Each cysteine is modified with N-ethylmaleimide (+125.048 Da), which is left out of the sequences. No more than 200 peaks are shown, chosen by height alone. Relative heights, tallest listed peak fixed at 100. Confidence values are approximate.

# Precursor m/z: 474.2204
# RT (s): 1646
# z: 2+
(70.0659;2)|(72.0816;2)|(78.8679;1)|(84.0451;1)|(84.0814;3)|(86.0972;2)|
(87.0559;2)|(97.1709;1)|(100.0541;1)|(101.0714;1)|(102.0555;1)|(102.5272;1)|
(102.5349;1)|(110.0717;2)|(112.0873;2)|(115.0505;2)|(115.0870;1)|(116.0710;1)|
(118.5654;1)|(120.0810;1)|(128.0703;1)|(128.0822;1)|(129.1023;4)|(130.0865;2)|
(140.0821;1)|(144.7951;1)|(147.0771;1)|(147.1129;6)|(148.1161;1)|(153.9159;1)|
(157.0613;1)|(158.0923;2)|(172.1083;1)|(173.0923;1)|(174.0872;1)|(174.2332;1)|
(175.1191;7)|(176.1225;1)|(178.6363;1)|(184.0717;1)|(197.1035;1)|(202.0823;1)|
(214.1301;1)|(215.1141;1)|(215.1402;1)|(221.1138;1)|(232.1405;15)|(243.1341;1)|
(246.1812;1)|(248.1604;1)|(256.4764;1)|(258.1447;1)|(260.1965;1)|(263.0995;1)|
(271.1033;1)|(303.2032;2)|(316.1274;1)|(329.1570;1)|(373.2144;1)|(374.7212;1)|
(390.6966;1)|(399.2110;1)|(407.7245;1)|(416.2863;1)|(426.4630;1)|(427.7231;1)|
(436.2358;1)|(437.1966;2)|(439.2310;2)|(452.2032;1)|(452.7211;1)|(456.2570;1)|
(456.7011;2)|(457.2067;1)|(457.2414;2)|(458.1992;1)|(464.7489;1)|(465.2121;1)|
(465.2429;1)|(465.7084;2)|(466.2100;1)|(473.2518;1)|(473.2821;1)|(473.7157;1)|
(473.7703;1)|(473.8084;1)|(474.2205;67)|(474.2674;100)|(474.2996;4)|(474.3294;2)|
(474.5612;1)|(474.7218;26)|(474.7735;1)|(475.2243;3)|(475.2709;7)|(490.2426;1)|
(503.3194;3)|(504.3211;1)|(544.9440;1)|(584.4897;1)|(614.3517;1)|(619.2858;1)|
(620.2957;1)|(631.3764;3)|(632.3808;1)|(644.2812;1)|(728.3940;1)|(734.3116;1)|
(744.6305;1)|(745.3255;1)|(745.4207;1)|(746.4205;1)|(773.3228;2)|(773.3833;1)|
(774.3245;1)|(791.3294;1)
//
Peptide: GRDEWER
Confidence: 98%
Theoretical neutral mass: 946.4257 Da; Error: +0.6 ppm; Share of listed intensity explained: 28%; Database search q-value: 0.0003; From protein: Protein purity of essence (poe, Q9VLT5); Residues: 5028-5034; Protein's organism: Drosophila melanogaster
Interpreted peaks: 175.1191 = y1 | 490.2426 = y3 | 619.2858 = y4 | 734.3116 = y5 | 214.1301 = b2 | 329.1570 = b3 | 458.1992 = b4 | 644.2812 = b5 | 773.3228 = b6 | 158.0923 = y1-NH3 | 437.1966 = y6-NH3(2+) | 197.1035 = b2-NH3 | 745.3255 = a6 | 465.2121 = precursor-H2O(2+) | 465.7084 = precursor-NH3(2+) | 474.2205 = precursor(2+) | 84.0451 = E-H2O immonium | 102.0555 = E immonium | 112.0873 = R-NH3 immonium | 176.1225 = y1 13C | 466.2100 = precursor-NH3(2+) 13C | 774.3245 = b6 13C

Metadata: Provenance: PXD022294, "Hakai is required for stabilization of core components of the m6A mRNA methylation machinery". Sample: Drosophila melanogaster. The sample: strain: S2R+; material: cells; genotype: control knockdown (lacZ dsRNA). Proteins were cut into peptides with trypsin. Spectra from Q Exactive Plus, fragmentation method HCD.